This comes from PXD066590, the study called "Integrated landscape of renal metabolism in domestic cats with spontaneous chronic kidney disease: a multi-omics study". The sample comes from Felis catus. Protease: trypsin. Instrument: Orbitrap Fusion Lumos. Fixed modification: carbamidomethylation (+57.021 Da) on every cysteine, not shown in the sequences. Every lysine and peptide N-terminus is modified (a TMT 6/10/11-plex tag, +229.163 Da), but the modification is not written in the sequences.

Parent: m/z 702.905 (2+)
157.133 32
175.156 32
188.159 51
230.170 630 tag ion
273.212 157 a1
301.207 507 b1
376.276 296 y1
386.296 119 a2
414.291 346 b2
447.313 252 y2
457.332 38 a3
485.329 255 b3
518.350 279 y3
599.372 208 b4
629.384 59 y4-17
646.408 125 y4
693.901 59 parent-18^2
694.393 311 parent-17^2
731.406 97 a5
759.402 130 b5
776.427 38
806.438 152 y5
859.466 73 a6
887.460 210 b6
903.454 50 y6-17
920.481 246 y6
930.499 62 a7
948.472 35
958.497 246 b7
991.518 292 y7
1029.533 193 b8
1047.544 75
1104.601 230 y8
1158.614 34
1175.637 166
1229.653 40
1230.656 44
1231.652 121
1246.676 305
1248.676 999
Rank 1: ALANCQAAK
Confidence: 0.99
Modifications: only the fixed ones
Chemical formula: C54[13C]8H107N15[15N]2O17S
Calculated mass: 1403.7961 Da
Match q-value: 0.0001
Protein match: Fructose-bisphosphate aldolase (ALDOB, A0ABI7WN22)
Location: 360-368
Organism: Felis catus
Precursor neutral mass: 1403.795 Da
Residues whose order the peaks leave open: none